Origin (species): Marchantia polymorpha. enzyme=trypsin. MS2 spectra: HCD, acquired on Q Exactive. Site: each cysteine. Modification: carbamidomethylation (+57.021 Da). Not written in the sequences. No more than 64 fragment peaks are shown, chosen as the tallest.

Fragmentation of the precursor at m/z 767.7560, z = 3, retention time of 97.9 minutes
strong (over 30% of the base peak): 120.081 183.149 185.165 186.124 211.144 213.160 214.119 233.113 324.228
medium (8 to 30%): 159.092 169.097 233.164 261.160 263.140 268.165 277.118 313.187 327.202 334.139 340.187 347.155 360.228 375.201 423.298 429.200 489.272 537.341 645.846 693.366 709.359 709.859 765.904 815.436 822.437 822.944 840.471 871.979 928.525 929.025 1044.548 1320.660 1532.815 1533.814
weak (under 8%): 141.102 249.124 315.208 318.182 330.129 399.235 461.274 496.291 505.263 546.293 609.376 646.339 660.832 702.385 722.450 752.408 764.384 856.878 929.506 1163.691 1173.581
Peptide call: VLFEGFAEQLRLEPILVNVD (prob. 0.99)
Mods: none; Elemental formula: C107H169N25O31; Calculated mass: 2300.2416 Da; Mass error: +2.0 ppm; Bond coverage: 13 of 19; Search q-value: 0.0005; Source protein: EF-hand domain-containing protein (AXG93_2953s1030, A0A176WMY0); Residues: 318-337; Organism: Marchantia polymorpha; Neutral mass: 2300.246 Da; Peptide ends: one end was not made by the enzyme; Order not fixed by the main ion series: V1-L2, A7-R11, V19-D20
Fragment annotation:
- b2, 213.16
- a2, 185.17
- immonium F, 120.08
- y2, 233.11
- internal-PIL, 324.23
- b14++, 815.44
- b15++, 871.98
- b13 13C, 1533.81
- b13, 1532.82
- internal-LVN, 327.20
- b3, 360.23
- y3, 347.16
- internal-PILVN, 537.34
- b16++ 13C, 929.03
- internal-FEG, 334.14
- b11++, 645.85
- internal-PILV, 423.30
- internal-LEP, 340.19
- b4, 489.27
- b16++, 928.53
- y4-NH3, 429.20
- b6, 693.37
- internal-VNV, 313.19
- y3-NH3, 330.13
- internal-RLE, 399.24
- b12++, 702.39
- internal-RLEP, 496.29
- b5, 546.29
- a4, 461.27